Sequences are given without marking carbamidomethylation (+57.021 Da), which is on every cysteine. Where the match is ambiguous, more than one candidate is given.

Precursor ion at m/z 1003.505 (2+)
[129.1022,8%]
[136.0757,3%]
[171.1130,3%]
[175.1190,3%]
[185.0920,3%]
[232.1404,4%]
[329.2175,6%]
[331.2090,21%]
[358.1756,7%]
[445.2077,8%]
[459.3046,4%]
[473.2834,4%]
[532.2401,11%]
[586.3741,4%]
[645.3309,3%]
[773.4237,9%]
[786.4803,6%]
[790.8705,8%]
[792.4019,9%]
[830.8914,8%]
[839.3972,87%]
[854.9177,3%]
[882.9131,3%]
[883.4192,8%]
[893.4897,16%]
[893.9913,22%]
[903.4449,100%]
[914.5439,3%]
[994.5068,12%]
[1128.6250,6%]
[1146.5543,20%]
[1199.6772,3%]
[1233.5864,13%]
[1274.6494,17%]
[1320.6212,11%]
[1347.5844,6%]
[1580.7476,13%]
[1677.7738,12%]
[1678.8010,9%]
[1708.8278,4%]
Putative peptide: KLSPPYSSPQEFAQDVGR, 99%
PTMs: none
Elemental formula: C89H136N24O29
Monoisotopic mass: 2004.9905 Da
Matched intensity: 55%
Source protein: Transcription intermediary factor 1-beta (TRIM28, Q13263)
Protein positions: 750-767
Residues whose order the peaks leave open: K1-L2, P5-Y6, P9-E11, A13-D15
Peak labels:
- 175.1190: y1
- 232.1404: y2
- 331.2090: y3
- 645.3309: y6
- 792.4019: y7
- 1146.5543: y10
- 1233.5864: y11
- 1320.6212: y12
- 1580.7476: y14
- 790.8705: y14²⁺
- 1677.7738: y15
- 839.3972: y15²⁺
- 882.9131: y16²⁺
- 329.2175: b3
- 773.4237: b7
- 830.8914: y15-NH3²⁺
- 994.5068: p-H2O²⁺
- 185.0920: int SP
- 358.1756: int PPY
- 445.2077: int SPPY
- 532.2401: int PPYSS
- 136.0757: imm(Y)

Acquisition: The sample analysed here came from Homo sapiens. Fragmented by HCD.